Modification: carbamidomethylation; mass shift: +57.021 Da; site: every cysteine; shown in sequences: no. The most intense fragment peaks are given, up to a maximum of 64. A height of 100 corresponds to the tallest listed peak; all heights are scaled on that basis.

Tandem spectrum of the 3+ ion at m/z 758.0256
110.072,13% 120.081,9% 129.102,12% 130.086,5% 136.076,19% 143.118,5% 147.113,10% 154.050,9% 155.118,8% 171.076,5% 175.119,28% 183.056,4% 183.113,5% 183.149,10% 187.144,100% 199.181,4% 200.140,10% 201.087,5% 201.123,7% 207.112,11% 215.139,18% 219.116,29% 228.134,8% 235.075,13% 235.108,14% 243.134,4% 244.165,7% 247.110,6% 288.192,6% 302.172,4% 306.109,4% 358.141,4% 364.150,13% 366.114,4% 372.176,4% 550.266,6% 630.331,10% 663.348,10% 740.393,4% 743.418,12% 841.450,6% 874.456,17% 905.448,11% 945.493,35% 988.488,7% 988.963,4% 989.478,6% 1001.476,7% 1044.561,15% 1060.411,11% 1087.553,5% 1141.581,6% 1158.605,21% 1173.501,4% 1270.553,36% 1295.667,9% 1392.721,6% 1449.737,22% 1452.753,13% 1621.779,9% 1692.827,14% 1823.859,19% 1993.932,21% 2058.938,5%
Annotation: y1+ +R at 175.119, y6+ at 630.331, y7+ +L at 743.418, y8+ +M at 874.456, y9+ +A at 945.493, y10+ +V at 1044.561, y11+ +N at 1158.605, y12+ +H at 1295.667, y13+ +P at 1392.721, y14+ +G at 1449.737, y16+ +GD at 1621.779, y17+ +A at 1692.827, b2+ +TI at 215.139, b3+ +S at 302.172, y11-NH3+ at 1141.581, y20-CH4SO+ at 1993.932, a2+ at 187.144, int IS-H2O at 183.113, int LN-CO at 200.140, int IS at 201.123, int LN at 228.134, int SMM(+15.99) at 366.114, immonium H at 110.072
Candidates, best first:
- TISMM(+15.99)AGDGPHNVAMLNNGAVR (prob. 0.55)
- TISM(+15.99)MAGDGPHNVAMLNNGAVR (prob. 0.40)
The doubt is over which residue is modified.

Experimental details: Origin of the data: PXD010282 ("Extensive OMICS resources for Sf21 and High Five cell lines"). The study covers Spodoptera frugiperda and Trichoplusia ni. Recorded for this sample: strain: Sf21; material: cells; extract: tryptic peptides, high pH reversed-phase prefractionated; method: MaxQuant Andromeda peak list, HCD FTMS. The peptides result from digestion with trypsin. Fragments with a clear isotope pattern were recalculated as singly charged ions.